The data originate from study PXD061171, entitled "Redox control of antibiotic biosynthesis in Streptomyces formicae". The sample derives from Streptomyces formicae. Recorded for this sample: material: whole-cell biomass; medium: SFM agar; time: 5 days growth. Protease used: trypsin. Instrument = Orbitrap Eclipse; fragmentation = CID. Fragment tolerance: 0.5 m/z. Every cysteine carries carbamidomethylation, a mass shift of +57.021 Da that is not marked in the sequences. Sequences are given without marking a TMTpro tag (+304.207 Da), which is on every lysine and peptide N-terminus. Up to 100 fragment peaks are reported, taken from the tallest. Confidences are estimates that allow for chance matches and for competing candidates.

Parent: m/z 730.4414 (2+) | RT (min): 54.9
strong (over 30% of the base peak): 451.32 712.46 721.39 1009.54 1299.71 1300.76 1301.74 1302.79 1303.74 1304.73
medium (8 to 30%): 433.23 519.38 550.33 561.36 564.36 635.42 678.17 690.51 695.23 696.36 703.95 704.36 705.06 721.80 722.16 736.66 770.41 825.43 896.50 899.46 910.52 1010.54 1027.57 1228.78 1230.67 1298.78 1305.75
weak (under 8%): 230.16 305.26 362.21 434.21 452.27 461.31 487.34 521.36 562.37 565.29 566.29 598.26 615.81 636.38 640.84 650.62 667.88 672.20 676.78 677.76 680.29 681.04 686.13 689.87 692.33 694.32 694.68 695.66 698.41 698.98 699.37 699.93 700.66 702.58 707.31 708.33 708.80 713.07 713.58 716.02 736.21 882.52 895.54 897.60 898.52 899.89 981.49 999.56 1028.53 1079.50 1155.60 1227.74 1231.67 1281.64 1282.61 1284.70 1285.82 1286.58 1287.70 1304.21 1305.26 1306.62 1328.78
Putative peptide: QQYTAIK
Match probability: 99%
Alternatives: -
Molecular formula: C54[13C]14H112N12[15N]4O18
Matched intensity: 30%
Bonds covered: 6 of 6
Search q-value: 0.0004
Identified fragments:
451.32: y1+
564.36: y2+
635.42: y3+
736.66: y4+
899.46: y5+
1027.57: y6+
433.23: b1+
561.36: b2+
825.43: b4+
896.50: b5+
1009.54: b6+
882.52: y5-NH3+
707.31: b3-NH3+
721.39: precursor-H2O++
452.27: y1+ isotope
562.37: b2+ isotope
565.29: y2+ isotope
636.38: y3+ isotope
897.60: b5+ isotope
1028.53: y6+ isotope